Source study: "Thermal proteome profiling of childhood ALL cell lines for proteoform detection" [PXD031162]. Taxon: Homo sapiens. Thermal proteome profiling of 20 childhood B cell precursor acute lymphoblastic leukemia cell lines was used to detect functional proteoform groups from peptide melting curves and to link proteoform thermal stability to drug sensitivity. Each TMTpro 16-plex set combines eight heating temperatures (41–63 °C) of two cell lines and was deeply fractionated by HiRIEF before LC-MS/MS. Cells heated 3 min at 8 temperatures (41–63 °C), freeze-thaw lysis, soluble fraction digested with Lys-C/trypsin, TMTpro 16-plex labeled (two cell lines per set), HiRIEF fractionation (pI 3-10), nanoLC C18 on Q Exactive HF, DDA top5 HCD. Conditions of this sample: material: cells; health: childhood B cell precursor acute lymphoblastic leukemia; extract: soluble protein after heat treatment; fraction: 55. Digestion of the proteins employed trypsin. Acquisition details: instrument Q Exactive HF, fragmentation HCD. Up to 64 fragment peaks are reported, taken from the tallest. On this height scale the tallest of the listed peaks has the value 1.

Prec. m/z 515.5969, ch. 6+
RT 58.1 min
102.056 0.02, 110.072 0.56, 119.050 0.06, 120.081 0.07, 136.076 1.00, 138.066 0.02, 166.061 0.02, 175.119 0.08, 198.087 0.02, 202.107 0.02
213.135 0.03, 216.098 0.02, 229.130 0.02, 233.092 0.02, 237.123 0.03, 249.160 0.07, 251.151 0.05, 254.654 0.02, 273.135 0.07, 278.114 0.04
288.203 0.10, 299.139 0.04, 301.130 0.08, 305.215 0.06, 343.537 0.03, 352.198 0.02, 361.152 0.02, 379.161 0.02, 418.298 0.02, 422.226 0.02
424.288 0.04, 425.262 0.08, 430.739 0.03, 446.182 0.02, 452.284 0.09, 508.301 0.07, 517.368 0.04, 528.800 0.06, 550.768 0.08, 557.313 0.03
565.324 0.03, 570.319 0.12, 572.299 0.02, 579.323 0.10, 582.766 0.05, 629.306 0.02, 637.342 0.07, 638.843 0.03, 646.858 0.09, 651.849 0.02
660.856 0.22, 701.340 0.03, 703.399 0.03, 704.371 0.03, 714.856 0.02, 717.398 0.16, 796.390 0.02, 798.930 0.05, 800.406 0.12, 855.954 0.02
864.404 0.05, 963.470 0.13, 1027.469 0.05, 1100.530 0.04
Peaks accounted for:
175.119  y1+
288.203  y2+
425.262  y3+
213.135  y3++
572.299  y4+
701.340  y5+
864.404  y6+
1027.469  y7+
582.766  y8++
452.284  b1+
704.371  b3+
430.739  b4++
528.800  b6++
579.323  b7++
660.856  b8++
717.398  b9++
798.930  b10++
855.954  b11++
508.301  y4-CH4SO+
637.342  y5-CH4SO+
800.406  y6-CH4SO+
963.470  y7-CH4SO+
1100.530  y8-CH4SO+
550.768  y8-CH4SO++
422.226  b4-NH3++
570.319  b7-H2O++
651.849  b8-H2O++
424.288  a1+
198.087  int(NT-H2O)
216.098  int(NT)
251.151  int(LH)
273.135  int(HY-CO)
278.114  int(YN)
301.130  int(HY)
352.198  int(TLH)
361.152  int(YNT-H2O)
379.161  int(YNT)
102.056  Imm-E
110.072  Imm-H
120.081  Imm-F
136.076  Imm-Y
305.215  whole tag
Matches:
- (+304.21)-FHDRPVTYLYNTLHYYEM(+15.99)HLR (confidence 99%)
Modifications: a TMTpro tag on the N-terminus and oxidation on M18
Precursor error: +0.9 ppm
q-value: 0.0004
Protein: Mediator of RNA polymerase II transcription subunit 23 (MED23, Q9ULK4)
Location: 997-1017
Taxon: Homo sapiens
Neutral mass: 3087.538 Da
Residues whose order the peaks leave open: H2-D3, P5-V6, T12-L13